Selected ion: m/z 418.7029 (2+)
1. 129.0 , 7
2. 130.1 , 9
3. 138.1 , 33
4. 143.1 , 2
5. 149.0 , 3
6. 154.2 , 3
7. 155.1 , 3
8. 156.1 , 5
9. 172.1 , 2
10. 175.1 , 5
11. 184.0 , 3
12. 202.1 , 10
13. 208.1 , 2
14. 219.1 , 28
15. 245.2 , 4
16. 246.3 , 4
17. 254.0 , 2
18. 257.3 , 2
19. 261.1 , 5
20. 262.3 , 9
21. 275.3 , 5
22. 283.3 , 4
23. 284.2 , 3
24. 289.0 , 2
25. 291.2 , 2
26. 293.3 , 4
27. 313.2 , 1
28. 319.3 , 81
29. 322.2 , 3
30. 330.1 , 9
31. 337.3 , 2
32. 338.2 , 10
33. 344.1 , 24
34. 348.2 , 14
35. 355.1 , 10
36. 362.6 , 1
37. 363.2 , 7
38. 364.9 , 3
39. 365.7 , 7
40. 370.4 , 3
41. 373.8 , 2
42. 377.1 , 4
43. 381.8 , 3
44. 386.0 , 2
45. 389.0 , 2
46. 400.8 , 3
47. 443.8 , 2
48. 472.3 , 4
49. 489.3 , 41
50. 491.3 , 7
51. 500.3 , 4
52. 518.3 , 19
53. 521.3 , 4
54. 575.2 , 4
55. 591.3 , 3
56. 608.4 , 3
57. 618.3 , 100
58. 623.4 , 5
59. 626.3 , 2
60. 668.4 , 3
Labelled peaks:
- 175.1: y1
- 202.1: b2-NH3
- 219.1: b2
- 262.3: y2
- 319.3: y3
- 330.1: b3-H2O
- 348.2: b3
- 472.3: y5-NH3
- 489.3: y5
- 500.3: b5-H2O
- 518.3: b5
- 618.3: y6
Sequences that fit:
* AM[Oxidation]EAVGSR (firm, 99%)
Modifications: oxidation on M2
Bonds covered: 5 of 7
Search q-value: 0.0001
Neutral mass: 835.391 Da
Residues the ladder does not order: A1-M2, A4-V5

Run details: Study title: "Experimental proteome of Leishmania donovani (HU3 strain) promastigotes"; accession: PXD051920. The sample is from Leishmania donovani. Experimental condition: strain: HU3; material: promastigote cells; time: mid-logarithmic growth phase; medium: RPMI with 10% fetal bovine serum and hemin. For digestion, trypsin was used. Instrument: LTQ Orbitrap Velos. Low-resolution MS/MS; allow 0.5 m/z on fragment masses.